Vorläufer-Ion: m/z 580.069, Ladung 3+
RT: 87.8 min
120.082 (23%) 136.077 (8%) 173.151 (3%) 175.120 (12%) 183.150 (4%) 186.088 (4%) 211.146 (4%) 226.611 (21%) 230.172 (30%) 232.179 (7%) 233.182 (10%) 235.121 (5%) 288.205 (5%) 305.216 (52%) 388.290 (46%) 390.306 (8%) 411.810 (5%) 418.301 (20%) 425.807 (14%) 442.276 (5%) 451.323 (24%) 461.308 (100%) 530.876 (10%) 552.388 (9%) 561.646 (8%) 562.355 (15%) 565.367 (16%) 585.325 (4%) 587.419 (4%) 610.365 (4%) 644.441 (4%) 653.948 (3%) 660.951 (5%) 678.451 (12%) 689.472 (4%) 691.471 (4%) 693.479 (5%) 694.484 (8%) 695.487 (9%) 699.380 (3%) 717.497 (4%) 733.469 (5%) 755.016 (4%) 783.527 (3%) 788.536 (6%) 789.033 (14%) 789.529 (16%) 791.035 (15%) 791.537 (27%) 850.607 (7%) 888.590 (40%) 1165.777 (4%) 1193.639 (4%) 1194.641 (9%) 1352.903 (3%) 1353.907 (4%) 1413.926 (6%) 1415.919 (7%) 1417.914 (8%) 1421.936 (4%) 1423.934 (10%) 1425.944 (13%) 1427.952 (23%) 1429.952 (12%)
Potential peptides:
  [TMTpro]-LK[TMTpro]PLLNK[TMTpro] (prob. 99%)
Mods: a TMTpro tag on the N-terminus, a TMTpro tag on K2 and a TMTpro tag on K7 | Elemental formula: C63[13C]21H147N13[15N]6O18 | Theoretical neutral mass: 1737.1698 Da | Matched intensity: 31% | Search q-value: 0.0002 | Observed mass: 1737.185 Da
Explained peaks:
451.323: y1
565.367: y2
678.451: y3
791.537: y4
888.590: y5
660.951: y6(2+)
418.301: b1
850.607: b2
425.807: b2(2+)
530.876: b4(2+)
587.419: b5(2+)
644.441: b6(2+)
390.306: a1
305.216: whole tag

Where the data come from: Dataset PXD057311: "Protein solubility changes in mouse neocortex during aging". Derived from Mus musculus. Experimental condition: run type: fraction series; material: neocortex; fraction: basic pH fraction 54. Proteins were proteolysed with trypsin. MS2 spectra: HCD, acquired on Orbitrap Exploris 480.